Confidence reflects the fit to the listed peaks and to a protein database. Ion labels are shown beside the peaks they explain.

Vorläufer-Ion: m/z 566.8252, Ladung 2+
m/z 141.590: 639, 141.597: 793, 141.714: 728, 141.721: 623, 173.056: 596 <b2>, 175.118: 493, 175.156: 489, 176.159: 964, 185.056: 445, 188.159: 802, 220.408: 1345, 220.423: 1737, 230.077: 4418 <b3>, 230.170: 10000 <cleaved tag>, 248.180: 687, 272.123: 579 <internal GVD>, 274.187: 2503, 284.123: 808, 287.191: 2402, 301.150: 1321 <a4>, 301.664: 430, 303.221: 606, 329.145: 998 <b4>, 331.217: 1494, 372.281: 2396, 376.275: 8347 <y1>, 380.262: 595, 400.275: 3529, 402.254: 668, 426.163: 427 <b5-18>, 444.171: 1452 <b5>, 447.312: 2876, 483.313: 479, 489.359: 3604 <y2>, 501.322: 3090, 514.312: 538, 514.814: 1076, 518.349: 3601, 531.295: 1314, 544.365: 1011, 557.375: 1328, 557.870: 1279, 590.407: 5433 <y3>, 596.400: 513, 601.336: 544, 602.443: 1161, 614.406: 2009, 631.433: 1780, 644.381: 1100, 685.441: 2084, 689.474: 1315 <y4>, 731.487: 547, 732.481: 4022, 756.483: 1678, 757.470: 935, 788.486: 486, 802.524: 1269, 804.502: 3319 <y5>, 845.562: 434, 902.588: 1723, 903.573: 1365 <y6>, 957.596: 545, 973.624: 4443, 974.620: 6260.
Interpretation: DGGVDVTLK[+229.1629]
Certainty: 0.99
PTMs: a TMT 6/10/11-plex tag on K9; Elemental formula: C46[13C]4H86N11[15N]O17; Theoretical neutral mass: 1131.6338 Da; Backbone bonds with an ion: 7 of 8; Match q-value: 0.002; Source protein: Flavodoxin (DQK91_10335, A0A6P1ZH82); Organism: Oceanidesulfovibrio marinus

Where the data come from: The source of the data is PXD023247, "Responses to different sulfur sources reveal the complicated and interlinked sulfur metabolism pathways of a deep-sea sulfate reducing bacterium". Sample source (organism): Oceanidesulfovibrio marinus. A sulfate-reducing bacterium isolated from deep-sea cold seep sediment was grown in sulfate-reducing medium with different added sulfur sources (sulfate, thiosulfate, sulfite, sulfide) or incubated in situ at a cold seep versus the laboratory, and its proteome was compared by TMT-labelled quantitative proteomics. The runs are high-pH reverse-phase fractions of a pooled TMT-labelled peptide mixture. The digesting enzyme was trypsin. MS instrument: Q Exactive Plus | fragmentation: HCD.